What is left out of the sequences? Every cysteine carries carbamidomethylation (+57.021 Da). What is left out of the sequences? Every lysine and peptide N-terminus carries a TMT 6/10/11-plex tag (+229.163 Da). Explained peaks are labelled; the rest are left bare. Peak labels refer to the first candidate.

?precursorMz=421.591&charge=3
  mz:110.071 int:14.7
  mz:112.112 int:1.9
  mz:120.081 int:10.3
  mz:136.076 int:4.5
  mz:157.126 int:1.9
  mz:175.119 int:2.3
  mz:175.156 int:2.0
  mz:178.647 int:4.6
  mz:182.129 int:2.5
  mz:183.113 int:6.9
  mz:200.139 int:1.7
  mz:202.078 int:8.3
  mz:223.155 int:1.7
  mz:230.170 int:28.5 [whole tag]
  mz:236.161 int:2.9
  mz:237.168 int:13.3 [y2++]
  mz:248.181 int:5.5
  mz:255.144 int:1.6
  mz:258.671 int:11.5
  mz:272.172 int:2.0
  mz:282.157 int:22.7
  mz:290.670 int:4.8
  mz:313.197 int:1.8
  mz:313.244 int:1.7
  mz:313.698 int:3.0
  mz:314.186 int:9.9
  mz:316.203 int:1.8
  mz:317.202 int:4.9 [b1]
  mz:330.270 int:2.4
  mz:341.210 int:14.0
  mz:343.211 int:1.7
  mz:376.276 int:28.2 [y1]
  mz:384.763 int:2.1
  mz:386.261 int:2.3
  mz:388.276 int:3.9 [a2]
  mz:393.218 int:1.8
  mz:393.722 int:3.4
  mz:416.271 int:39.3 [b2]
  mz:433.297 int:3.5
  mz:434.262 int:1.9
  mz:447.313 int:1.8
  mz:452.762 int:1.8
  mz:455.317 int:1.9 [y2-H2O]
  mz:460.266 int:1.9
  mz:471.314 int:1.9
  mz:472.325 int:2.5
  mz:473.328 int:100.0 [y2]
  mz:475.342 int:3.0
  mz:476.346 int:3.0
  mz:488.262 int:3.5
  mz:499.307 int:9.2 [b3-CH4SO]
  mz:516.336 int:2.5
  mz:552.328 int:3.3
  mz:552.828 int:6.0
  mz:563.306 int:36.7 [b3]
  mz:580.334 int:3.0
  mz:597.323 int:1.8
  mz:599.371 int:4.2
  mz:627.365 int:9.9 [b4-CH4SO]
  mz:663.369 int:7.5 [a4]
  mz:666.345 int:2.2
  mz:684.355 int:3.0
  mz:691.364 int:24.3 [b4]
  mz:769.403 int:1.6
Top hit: SVM(ox)QVPK
Reliability: confident, 99%
Calculated mass: 1261.7470 Da; Explained intensity: 59%; Measured neutral mass: 1261.751 Da; Stretches of unproven order: none

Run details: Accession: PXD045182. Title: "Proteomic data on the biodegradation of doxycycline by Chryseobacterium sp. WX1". The sample comes from Chryseobacterium sp. P567. Protease for the digest: trypsin. For these measurements the instrument was Orbitrap Exploris 480 and fragmentation was done by HCD.